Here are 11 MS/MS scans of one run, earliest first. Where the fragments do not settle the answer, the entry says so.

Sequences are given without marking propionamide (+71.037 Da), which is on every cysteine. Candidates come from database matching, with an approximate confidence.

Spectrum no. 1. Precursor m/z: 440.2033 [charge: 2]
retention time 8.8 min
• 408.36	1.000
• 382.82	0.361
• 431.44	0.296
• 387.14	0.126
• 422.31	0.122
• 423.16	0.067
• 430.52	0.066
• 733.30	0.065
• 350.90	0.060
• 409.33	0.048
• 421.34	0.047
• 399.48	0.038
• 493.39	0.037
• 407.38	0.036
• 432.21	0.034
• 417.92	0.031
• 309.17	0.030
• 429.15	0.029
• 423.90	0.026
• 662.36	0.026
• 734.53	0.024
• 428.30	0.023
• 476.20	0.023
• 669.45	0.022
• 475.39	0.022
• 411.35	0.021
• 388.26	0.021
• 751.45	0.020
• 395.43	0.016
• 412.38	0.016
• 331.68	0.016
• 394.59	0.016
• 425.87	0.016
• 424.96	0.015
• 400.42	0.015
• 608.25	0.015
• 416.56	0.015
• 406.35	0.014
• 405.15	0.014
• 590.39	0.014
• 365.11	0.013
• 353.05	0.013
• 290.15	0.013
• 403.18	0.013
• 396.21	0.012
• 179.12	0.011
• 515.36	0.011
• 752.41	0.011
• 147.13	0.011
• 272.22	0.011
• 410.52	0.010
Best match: DRDQM[+15.9949]AK [secure, 99%]
Ions assigned: 382.82 (y6^2+); 431.44 (p-H2O^2+); 387.14 (b3); 733.30 (b6); 493.39 (y4); 662.36 (b5); 476.20 (y4-NH3); 388.26 (b3 iso1)

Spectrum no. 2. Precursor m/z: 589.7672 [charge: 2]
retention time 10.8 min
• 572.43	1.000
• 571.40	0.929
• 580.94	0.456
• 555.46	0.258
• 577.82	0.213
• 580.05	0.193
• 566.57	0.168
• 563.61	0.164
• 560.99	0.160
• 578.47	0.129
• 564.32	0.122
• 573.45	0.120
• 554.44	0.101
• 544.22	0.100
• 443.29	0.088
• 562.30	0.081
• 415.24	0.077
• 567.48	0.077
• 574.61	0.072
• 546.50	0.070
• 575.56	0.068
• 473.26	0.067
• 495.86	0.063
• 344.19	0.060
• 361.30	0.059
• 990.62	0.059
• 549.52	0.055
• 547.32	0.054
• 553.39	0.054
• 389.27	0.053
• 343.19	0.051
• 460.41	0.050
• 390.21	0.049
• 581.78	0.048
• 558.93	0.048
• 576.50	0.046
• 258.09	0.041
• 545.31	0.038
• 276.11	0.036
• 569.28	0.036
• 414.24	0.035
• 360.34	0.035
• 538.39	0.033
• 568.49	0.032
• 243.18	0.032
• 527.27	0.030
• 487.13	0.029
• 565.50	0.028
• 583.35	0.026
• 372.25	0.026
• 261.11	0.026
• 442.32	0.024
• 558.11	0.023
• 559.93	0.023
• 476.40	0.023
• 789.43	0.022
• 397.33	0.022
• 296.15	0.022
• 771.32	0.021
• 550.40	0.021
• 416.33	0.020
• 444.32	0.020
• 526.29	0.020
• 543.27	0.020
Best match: STSNNDAVENK [probable, 90%]
Ions assigned: 580.94 (p-H2O^2+); 443.29 (y8-H2O^2+); 258.09 (b3-H2O); 276.11 (b3); 243.18 (y2-H2O); 261.11 (y2); 543.27 (y5-NH3)

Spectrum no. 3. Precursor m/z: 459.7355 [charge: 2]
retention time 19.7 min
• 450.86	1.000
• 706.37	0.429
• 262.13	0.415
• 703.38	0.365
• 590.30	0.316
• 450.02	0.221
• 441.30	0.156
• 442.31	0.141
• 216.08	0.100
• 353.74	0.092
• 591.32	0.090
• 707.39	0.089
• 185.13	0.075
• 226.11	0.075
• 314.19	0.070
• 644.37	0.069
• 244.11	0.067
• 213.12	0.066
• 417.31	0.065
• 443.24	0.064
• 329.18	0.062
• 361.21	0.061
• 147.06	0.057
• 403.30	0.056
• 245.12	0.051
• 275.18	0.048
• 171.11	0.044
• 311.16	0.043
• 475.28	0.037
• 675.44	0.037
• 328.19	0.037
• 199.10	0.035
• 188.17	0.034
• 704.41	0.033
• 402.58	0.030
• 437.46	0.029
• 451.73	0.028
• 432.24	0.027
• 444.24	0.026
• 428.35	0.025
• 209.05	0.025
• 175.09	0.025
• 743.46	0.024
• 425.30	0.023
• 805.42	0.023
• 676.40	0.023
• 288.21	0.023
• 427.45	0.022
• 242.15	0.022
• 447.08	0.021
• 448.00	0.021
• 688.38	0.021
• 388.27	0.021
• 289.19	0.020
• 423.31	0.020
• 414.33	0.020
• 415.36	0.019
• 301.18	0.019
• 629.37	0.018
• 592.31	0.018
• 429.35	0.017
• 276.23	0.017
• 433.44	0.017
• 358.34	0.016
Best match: NTIDSVNR [secure, 99%]
Ions assigned: 450.86 (p-H2O^2+); 703.38 (y6); 590.30 (y5); 216.08 (b2); 591.32 (y5 iso1); 329.18 (b3); 311.16 (b3-H2O); 475.28 (y4); 199.10 (b2-NH3); 188.17 (a2); 704.41 (y6 iso1); 175.09 (y1); 388.27 (y3)

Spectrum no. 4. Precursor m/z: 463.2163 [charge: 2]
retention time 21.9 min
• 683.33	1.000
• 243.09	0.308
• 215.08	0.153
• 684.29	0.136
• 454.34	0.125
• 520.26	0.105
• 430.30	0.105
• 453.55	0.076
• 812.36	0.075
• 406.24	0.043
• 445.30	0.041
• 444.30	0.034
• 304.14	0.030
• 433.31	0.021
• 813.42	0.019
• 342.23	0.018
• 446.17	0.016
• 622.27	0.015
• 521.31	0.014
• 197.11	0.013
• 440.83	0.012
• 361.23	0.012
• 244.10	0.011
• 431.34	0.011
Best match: IEYSEER [secure, 99%]
Ions assigned: 683.33 (y5); 243.09 (b2); 215.08 (a2); 684.29 (y5 iso1); 454.34 (p-H2O^2+); 520.26 (y4); 812.36 (y6); 406.24 (b3); 304.14 (y2); 433.31 (y3); 813.42 (y6 iso1); 622.27 (b5); 521.31 (y4 iso1)

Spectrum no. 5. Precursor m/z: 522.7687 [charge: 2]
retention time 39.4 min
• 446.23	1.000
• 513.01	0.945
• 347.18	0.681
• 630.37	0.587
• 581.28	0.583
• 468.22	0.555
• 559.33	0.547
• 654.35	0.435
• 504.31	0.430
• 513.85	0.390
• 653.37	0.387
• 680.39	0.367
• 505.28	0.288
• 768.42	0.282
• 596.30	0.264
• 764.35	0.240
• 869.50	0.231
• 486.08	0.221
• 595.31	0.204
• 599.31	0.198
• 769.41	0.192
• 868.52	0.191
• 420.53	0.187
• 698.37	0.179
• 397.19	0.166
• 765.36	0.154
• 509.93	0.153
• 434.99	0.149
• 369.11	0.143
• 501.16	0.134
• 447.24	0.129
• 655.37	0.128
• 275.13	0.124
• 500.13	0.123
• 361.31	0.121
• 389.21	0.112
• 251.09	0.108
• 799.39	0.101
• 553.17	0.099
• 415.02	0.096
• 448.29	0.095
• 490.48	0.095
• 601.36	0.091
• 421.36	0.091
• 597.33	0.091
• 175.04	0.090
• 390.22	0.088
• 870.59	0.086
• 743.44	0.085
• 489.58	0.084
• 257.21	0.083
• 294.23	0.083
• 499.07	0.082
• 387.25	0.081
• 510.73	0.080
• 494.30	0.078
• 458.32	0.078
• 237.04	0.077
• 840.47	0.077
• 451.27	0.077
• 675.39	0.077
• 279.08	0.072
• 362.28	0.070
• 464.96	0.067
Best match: EGDIAIVGDR [secure, 99%]
Ions assigned: 446.23 (y4); 347.18 (y3); 630.37 (y6); 581.28 (b6-H2O); 468.22 (b5-H2O); 559.33 (y5); 680.39 (b7-H2O); 599.31 (b6); 698.37 (b7); 397.19 (b4-H2O); 447.24 (y4 iso1); 175.04 (y1); 743.44 (y7); 387.25 (a4); 840.47 (y8-H2O)

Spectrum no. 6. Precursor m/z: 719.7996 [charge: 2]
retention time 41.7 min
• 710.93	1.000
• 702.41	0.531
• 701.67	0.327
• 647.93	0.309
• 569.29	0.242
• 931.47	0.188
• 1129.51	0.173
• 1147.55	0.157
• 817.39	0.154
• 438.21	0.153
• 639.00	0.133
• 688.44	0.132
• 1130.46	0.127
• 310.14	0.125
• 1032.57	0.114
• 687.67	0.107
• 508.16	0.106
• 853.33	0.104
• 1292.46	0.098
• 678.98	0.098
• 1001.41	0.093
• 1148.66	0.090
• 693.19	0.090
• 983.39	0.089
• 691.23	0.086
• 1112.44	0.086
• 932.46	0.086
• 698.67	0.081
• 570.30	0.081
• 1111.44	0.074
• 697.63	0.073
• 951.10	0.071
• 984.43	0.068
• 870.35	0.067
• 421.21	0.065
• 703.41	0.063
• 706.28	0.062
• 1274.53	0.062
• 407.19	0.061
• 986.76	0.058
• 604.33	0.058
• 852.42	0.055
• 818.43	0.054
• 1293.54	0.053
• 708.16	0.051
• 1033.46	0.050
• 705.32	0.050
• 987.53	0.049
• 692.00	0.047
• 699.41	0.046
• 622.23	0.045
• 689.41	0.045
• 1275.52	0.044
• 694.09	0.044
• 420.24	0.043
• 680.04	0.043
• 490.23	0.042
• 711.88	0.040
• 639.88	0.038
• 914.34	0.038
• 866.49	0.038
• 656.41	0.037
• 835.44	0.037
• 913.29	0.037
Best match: GSM[+15.9949]DTNTFMQYK [secure, 99%]
Ions assigned: 710.93 (p-H2O^2+); 647.93 (y10^2+); 569.29 (y4); 931.47 (y7); 1129.51 (b10 or y9-H2O); 1147.55 (y9); 817.39 (y6); 438.21 (y3); 639.00 (y10-H2O^2+); 310.14 (y2); 1032.57 (y8); 508.16 (b5); 853.33 (b8-NH3); 1292.46 (b11); 1001.41 (b9); 1148.66 (y9 iso1); 983.39 (b9-H2O); 691.23 (y11^2+); 1112.44 (b10-NH3); 932.46 (y7 iso1); 570.30 (y4 iso1); 1111.44 (b10-H2O); 870.35 (b8); 421.21 (y3-NH3); 706.28 (b7-NH3); 1274.53 (b11-H2O); 407.19 (b4); 604.33 (b6-H2O); 852.42 (b8-H2O); 818.43 (y6 iso1); 1293.54 (b11 iso1); 1033.46 (y8 iso1); 705.32 (b7-H2O); 699.41 (y5-NH3); 622.23 (b6); 420.24 (y3-H2O); 490.23 (b5-H2O); 914.34 (y7-NH3)

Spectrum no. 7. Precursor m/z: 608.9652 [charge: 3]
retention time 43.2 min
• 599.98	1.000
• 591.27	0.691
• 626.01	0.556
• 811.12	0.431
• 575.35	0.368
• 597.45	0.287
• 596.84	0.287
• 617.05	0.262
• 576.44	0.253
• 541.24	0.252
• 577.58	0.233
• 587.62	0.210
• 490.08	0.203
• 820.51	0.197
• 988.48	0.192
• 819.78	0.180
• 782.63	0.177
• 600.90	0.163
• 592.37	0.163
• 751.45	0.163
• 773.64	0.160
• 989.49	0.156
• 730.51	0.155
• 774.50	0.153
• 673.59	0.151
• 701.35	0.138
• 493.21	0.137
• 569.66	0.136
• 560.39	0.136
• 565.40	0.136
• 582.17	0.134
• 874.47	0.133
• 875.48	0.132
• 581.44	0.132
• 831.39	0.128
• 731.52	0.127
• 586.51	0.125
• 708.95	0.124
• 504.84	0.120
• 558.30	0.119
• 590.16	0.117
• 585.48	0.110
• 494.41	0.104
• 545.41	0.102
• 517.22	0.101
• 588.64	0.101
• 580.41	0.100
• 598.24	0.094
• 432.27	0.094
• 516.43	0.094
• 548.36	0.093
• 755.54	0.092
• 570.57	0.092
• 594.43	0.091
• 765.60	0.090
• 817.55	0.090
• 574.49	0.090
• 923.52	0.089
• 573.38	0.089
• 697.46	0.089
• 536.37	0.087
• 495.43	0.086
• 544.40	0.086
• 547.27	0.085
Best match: SVGM[+15.9949]AITM[+15.9949]QGSGIQGLDK [probable, 90%]
Ions assigned: 626.01 (y12^2+); 811.12 (y16-H2O^2+); 575.35 (b6 or y11^2+); 782.63 (b16^2+ or y15-H2O^2+); 730.51 (y7); 673.59 (y6 or y13-H2O^2+); 560.39 (y5); 874.47 (y9); 504.84 (b10^2+); 432.27 (y4); 548.36 (b11^2+); 817.55 (y8); 697.46 (b14^2+)

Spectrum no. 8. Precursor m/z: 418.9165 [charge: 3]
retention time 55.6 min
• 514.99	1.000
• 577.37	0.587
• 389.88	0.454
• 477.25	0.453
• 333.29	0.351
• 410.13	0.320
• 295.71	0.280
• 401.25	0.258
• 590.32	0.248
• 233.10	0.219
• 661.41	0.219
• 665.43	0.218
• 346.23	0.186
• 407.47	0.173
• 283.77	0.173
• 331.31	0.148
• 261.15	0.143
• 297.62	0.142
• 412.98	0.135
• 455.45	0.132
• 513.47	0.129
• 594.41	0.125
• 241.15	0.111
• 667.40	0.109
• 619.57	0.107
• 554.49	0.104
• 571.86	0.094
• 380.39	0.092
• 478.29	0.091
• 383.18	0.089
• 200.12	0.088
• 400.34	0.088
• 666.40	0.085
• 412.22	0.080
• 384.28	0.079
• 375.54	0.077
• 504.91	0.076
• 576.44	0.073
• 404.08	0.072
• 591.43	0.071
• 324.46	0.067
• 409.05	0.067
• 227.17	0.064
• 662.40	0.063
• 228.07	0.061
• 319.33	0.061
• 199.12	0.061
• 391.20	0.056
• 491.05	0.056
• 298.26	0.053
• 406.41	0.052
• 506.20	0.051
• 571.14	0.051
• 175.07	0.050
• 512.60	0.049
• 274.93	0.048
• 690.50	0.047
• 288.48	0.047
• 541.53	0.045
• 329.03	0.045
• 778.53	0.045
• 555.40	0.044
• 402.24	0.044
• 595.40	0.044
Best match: QRVPLAIMAQK [secure, 99%]
Ions assigned: 389.88 (b7^2+); 477.25 (y4); 333.29 (b6^2+); 295.71 (y5^2+); 590.32 (y5); 661.41 (y6); 665.43 (b6); 346.23 (y3); 331.31 (y6^2+); 297.62 (b5^2+); 412.98 (p-H2O^3+); 455.45 (b8^2+); 594.41 (b5); 241.15 (b4^2+); 478.29 (y4 iso1); 666.40 (b6 iso1); 591.43 (y5 iso1); 662.40 (y6 iso1); 778.53 (b7); 595.40 (b5 iso1)

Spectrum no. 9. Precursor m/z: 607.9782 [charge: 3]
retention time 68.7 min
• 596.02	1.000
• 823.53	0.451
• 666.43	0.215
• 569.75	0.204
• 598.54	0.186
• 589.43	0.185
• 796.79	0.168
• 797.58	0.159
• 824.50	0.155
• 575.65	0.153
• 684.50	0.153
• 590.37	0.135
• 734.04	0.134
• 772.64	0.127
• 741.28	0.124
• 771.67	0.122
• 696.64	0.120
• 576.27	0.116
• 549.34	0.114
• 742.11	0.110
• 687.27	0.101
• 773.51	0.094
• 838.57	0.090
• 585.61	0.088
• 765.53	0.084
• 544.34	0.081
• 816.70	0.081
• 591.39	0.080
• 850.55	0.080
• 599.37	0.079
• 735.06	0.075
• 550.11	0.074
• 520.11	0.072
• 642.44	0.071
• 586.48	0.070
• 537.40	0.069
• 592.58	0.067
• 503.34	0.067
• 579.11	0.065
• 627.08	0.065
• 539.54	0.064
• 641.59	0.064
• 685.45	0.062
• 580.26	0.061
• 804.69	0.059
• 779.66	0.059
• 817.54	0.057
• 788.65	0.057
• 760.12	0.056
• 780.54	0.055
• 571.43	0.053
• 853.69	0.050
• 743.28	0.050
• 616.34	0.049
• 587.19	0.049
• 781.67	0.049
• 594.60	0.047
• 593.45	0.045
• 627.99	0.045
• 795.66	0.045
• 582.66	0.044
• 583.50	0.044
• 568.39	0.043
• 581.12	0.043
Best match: IDQNGIDLSTVYQDIK [probable, 90%]
Ions assigned: 666.43 (y5); 838.57 (b15^2+); 765.53 (y6); 503.34 (y4)

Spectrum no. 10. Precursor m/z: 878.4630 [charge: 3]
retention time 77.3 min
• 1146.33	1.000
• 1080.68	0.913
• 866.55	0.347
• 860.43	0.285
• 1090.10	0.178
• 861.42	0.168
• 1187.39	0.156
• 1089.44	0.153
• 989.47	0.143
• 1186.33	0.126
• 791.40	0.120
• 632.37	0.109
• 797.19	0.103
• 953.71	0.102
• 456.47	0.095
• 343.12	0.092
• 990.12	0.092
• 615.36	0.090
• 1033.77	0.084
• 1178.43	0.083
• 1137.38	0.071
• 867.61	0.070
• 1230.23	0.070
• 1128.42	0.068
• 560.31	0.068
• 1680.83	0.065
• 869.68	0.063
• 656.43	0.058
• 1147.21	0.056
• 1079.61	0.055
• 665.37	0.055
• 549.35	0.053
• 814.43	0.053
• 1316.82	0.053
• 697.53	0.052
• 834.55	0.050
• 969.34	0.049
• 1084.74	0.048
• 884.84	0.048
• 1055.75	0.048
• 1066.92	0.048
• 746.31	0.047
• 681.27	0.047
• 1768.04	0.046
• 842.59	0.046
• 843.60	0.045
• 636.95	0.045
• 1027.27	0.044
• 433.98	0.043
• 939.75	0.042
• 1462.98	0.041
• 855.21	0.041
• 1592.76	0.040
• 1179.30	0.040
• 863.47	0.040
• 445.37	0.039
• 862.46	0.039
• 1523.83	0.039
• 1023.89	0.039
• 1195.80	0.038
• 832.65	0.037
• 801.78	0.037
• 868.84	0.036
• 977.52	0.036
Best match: M[+15.9949]IPILLGM[+15.9949]GLDEFSMSPISILPAR [uncertain, 55%]; else M[+15.9949]IPILLGMGLDEFSM[+15.9949]SPISILPAR [outside chance, 25%]; else MIPILLGM[+15.9949]GLDEFSM[+15.9949]SPISILPAR [outside chance, 5%]
The fragments leave the site open.
Ions assigned under the best match: 1146.33 (b21^2+); 1080.68 (b20-H2O^2+); 866.55 (y8); 1187.39 (y22^2+); 1089.44 (b20^2+); 989.47 (b18^2+); 953.71 (y9); 456.47 (y4); 343.12 (y3); 1178.43 (y22-H2O^2+); 867.61 (y8 iso1); 1230.23 (b23^2+); 1680.83 (b15); 656.43 (y6); 697.53 (b6); 1084.74 (y10); 433.98 (y8^2+)

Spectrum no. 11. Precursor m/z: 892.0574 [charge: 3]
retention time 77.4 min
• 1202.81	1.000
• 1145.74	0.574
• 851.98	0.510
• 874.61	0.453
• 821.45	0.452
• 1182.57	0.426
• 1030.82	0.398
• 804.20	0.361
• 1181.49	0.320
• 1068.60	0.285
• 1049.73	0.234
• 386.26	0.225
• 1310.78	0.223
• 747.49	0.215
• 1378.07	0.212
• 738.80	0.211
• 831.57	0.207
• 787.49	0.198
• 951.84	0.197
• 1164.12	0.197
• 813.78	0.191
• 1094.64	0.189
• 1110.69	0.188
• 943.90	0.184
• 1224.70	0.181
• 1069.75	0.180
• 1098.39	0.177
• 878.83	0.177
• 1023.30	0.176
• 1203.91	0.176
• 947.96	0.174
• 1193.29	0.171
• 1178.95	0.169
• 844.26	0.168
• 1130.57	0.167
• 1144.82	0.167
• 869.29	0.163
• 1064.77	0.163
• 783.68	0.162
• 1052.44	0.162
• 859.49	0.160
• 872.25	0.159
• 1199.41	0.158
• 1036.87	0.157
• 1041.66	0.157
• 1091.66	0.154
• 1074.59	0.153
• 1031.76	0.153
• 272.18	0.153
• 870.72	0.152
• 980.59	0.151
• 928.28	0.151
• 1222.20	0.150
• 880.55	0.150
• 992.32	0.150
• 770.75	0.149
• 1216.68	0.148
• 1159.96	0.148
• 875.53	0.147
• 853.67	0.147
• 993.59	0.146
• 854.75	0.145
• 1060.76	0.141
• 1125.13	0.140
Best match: FMDSIDEMVIQAFDDQCTGANPR [uncertain, 60%]; else something else [uncertain, 40%]
Ions assigned: 1030.82 (b17^2+); 804.20 (y14^2+); 1181.49 (b10); 1068.60 (b9); 386.26 (y3); 747.49 (y13^2+); 943.90 (b16^2+); 1069.75 (b9 iso1); 1130.57 (y10-NH3); 272.18 (y2); 853.67 (y15^2+)

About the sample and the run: Material from Clostridioides difficile 630 was analysed. Cytosolic protein from sonicated cells, 14N sample mixed 1:1 with 15N heavy standard, SDS-PAGE with 10 gel slices, in-gel trypsin digestion, iRT peptides; nanoLC C18 80 min gradient, LTQ Orbitrap Velos Pro, top-20 DDA. Conditions of this sample: strain: 630Δerm; material: cells; extract: cytosolic protein fraction; medium: brain heart infusion (BHI) complex medium; time: late exponential phase; internal standard: 15N-labelled cells grown on 15N-CDCM. Digest: trypsin. Instrument = LTQ Orbitrap Velos; fragmentation = CID. Fragments were measured at unit resolution, so match them within 0.5 m/z.